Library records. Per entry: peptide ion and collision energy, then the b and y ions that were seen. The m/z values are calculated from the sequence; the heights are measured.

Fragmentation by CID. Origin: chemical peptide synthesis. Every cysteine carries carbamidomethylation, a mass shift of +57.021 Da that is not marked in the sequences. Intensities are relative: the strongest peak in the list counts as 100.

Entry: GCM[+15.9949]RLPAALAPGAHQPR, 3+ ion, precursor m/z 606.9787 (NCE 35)
175.119 2 y1
218.059 1 b2
261.102 4 b4 2+
269.148 3 y4 2+
272.172 9 y2
304.667 4 y5 2+
333.178 6 y6 2+
365.095 2 b3
366.170 1 b6 2+
381.704 60 y7 2+
400.230 6 y3
401.689 6 b7 2+
417.222 11 y8 2+
437.207 17 b8 2+
473.764 11 y9 2+
493.749 45 b9 2+
509.283 4 y10 2+
521.196 11 b4
529.268 56 b10 2+
537.289 12 y4
544.802 7 y11 2+
593.328 16 y12 2+
606.305 1 b12 2+
608.326 1 y5
634.280 8 b5
641.823 4 b13 2+
665.348 14 y6
710.353 10 b14 2+
731.333 7 b6
762.401 100 y7
774.382 13 b15 2+
801.438 5 y15 2+
802.370 7 b7
833.438 11 y8
873.407 8 b8
881.454 3 y16 2+
946.522 3 y9
986.491 10 b9
1017.559 2 y10
1057.528 31 b10
1088.596 1 y11
1282.640 1 b13

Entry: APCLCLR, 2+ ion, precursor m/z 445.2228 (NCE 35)
169.097 5 b2
175.119 5 y1
281.163 1 y4 2+
288.203 4 y2
329.128 10 b3
361.178 38 y5 2+
409.704 100 y6 2+
448.234 2 y3
561.318 20 y4
602.242 1 b5
715.327 3 b6
721.348 36 y5
818.401 1 y6

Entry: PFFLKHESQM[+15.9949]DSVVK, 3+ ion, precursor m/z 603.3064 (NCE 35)
245.128 10 b2
246.181 3 y2
274.158 1 y5 2+
317.192 2 b5 2+
345.250 1 y3
347.676 1 y6 2+
385.721 1 b6 2+
392.197 5 b3
411.705 1 y7 2+
432.282 8 y4
450.242 4 b7 2+
455.221 1 y8 2+
493.758 2 b8 2+
505.281 3 b4
519.742 1 y9 2+
547.309 3 y5
557.788 3 b9 2+
588.272 11 y10 2+
631.305 1 b10 2+
633.376 2 b5
652.319 4 y11 2+
688.819 10 b11 2+
694.344 5 y6
708.861 14 y12 2+
732.335 2 b12 2+
770.435 1 b6
781.869 4 b13 2+
782.395 100 y13 2+
822.403 5 y7
831.403 14 b14 2+
855.930 30 y14 2+
899.477 1 b7
909.435 5 y8
986.509 1 b8
1038.477 2 y9
1114.568 1 b9
1175.536 2 y10
1303.631 1 y11

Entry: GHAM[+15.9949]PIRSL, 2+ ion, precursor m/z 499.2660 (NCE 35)
195.088 61 b2
207.084 1 b4 2+
219.134 1 y2
266.125 32 b3
293.190 1 y5 2+
312.152 1 b6 2+
375.235 15 y3
390.203 17 b7 2+
402.226 3 y7 2+
413.160 47 b4
433.719 16 b8 2+
470.755 21 y8 2+
488.319 2 y4
510.213 1 b5
585.372 76 y5
623.297 10 b6
732.407 41 y6
779.398 2 b7
803.444 100 y7
866.430 1 b8

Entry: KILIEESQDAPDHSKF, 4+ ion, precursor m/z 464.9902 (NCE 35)
147.594 1 y2 2+
166.086 6 y1
173.429 1 y4 3+
178.139 1 b3 2+
191.110 1 y3 2+
234.681 2 b4 2+
242.186 9 b2
244.122 1 y6 3+
259.640 7 y4 2+
294.181 2 y2
299.202 1 b5 2+
317.153 1 y5 2+
348.830 25 y9 3+
355.270 51 b3
363.723 21 b6 2+
381.213 5 y3
401.198 74 y7 2+
407.239 52 b7 2+
458.712 1 y8 2+
468.354 77 b4
471.269 26 b8 2+
492.916 1 b13 3+
518.272 5 y4
521.927 2 b14 3+
522.741 90 y9 2+
528.782 13 b9 2+
564.301 7 b10 2+
564.625 7 b15 3+
566.257 100 y10 2+
576.953 6 y15 3+
597.397 51 b5
612.827 21 b11 2+
630.778 64 y11 2+
633.299 16 y5
670.341 1 b12 2+
695.299 12 y12 2+
726.440 42 b6
730.352 15 y6
782.386 1 b14 2+
801.389 3 y7
808.384 1 y14 2+
813.472 8 b7
846.434 1 b15 2+
916.416 1 y8
941.530 1 b8
1044.474 1 y9
1127.594 1 b10
1224.647 1 b11

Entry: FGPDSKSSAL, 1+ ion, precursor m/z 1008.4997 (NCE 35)
302.150 1 b3
377.203 1 y4
417.177 5 b4
504.209 10 b5
505.298 6 y5
592.330 21 y6
632.304 25 b6
707.357 1 y7
719.336 14 b7
804.410 20 y8
806.368 28 b8
861.431 3 y9
877.405 100 b9

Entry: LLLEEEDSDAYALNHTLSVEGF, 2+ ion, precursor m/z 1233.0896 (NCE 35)
352.150 2 y3
451.219 5 y4
469.302 5 b4
538.251 15 y5
598.345 7 b5
651.335 9 y6
711.357 4 y13 2+
727.387 7 b6
752.383 13 y7
842.414 16 b7
857.402 8 b15 2+
869.900 4 y16 2+
889.441 19 y8
907.926 9 b16 2+
929.446 10 b8
964.468 17 b17 2+
998.942 21 y18 2+
1003.484 48 y9
1007.984 10 b18 2+
1044.473 27 b9
1057.518 24 b19 2+
1063.464 7 y19 2+
1115.510 33 b10
1116.568 53 y10
1120.005 10 y20 2+
1122.039 53 b20 2+
1150.550 24 b21 2+
1176.547 11 y21 2+
1187.605 100 y11
1278.574 43 b11
1349.611 30 b12
1350.669 61 y12
1421.706 30 y13
1462.695 25 b13
1536.733 18 y14
1576.738 4 b14
1623.765 26 y15
1713.797 7 b15
1738.792 17 y16
1814.844 9 b16
1867.834 11 y17
1927.928 65 b17
1996.877 9 y18

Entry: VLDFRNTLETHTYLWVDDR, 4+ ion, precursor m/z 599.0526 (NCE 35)
175.119 1 y1
203.090 1 y3 2+
213.160 4 b2
252.624 1 y4 2+
290.146 5 y2
316.182 2 b5 2+
328.187 2 b3
345.664 2 y5 2+
373.203 2 b6 2+
402.196 2 y9 3+
402.206 2 y6 2+
405.173 10 y3
423.727 2 b7 2+
435.879 1 y10 3+
475.255 1 b4
476.581 3 b12 3+
478.893 5 y11 3+
480.269 5 b8 2+
504.241 16 y4
516.588 6 y12 3+
530.935 5 b13 3+
534.261 3 y8 2+
544.790 3 b9 2+
568.630 7 b14 3+
630.656 10 b15 3+
631.356 6 b5
640.318 3 y15 3+
653.315 4 y10 2+
663.679 5 b16 3+
663.844 5 b11 2+
689.341 6 y16 3+
690.321 11 y5
702.021 2 b17 3+
714.367 3 b12 2+
717.836 7 y11 2+
727.684 100 y17 3+
745.399 2 b6
765.378 14 y18 3+
774.378 5 y12 2+
795.899 16 b13 2+
803.405 3 y6
824.902 4 y13 2+
846.447 2 b7
852.441 24 b14 2+
959.531 1 b8
959.974 1 y15 2+
966.468 1 y7
995.015 1 b16 2+
1033.508 1 y16 2+
1052.529 1 b17 2+
1067.516 1 y8
1088.573 1 b9
1110.042 1 b18 2+
1189.621 1 b10
1204.575 1 y9

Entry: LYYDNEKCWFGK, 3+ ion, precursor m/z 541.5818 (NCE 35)
204.134 1 y2
269.145 1 y4 2+
277.155 7 b2
349.160 1 y5 2+
351.203 1 y3
413.207 1 y6 2+
440.218 1 b3
463.716 1 b7 2+
477.729 1 y7 2+
534.750 2 y8 2+
537.282 1 y4
555.245 1 b4
592.264 2 y9 2+
636.771 1 b9 2+
669.288 1 b5
673.795 100 y10 2+
697.313 1 y5
710.306 1 b10 2+
738.816 1 b11 2+
755.327 22 y11 2+
798.330 1 b6
825.408 1 y6
926.425 1 b7
954.450 1 y7
1068.493 1 y8
1183.520 1 y9
1272.535 1 b9

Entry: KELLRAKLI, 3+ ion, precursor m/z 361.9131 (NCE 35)
132.102 2 y1
186.118 1 b3 2+
187.144 1 y3 2+
245.186 1 y2
258.145 1 b2
300.713 1 y5 2+
320.711 1 b5 2+
356.229 100 b6 2+
373.281 1 y3
413.797 5 y7 2+
420.277 3 b7 2+
444.318 1 y4
478.319 15 y8 2+
484.313 1 b4
600.419 1 y5
640.414 1 b5
711.451 1 b6
713.503 1 y6
826.587 1 y7
839.546 1 b7

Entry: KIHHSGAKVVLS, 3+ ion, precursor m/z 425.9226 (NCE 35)
190.126 1 b3 2+
219.134 11 y2
242.186 3 b2
258.656 10 b4 2+
273.186 1 y5 2+
302.172 18 b5 2+
318.202 2 y3
330.682 3 b6 2+
337.216 2 y7 2+
366.201 4 b7 2+
379.245 35 b3
417.271 43 y4
430.248 2 b8 2+
449.261 17 y9 2+
479.783 14 b9 2+
516.304 16 b4
517.791 23 y10 2+
529.317 40 b10 2+
545.366 2 y5
574.333 29 y11 2+
585.859 100 b11 2+
603.336 2 b5
616.403 4 y6
660.358 1 b6
673.424 13 y7
731.395 3 b7
760.456 10 y8
859.490 1 b8
897.515 3 y9
958.558 1 b9
1034.574 1 y10

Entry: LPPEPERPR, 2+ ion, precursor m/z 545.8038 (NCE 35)
175.119 18 y1
211.144 8 b2
272.172 8 y2
279.161 1 y4 2+
308.197 3 b3
327.688 19 y5 2+
392.209 4 y6 2+
410.222 5 b7 2+
428.273 18 y3
437.239 17 b4
440.735 52 y7 2+
489.262 100 y8 2+
534.292 5 b5
557.315 2 y4
654.368 42 y5
663.335 12 b6
783.411 15 y6
819.436 6 b7
880.464 56 y7
916.489 4 b8
977.516 1 y8

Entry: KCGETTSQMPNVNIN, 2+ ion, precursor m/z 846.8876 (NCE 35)
246.145 1 y2
289.133 1 b2
346.154 1 b3
360.188 5 y3
459.256 1 y4
475.197 3 b4
512.215 1 b9 2+
573.299 2 y5
576.245 3 b5
667.297 5 b12 2+
670.352 63 y6
677.292 9 b6
724.319 18 b13 2+
764.324 12 b7
780.861 100 b14 2+
801.392 22 y7
892.383 27 b8
929.451 3 y8
1016.483 7 y9
1023.423 89 b9
1117.531 4 y10
1120.476 2 b10
1218.578 4 y11
1234.519 5 b11
1333.588 28 b12
1347.621 1 y12
1404.642 1 y13
1447.630 4 b13
1560.714 1 b14
1564.673 1 y14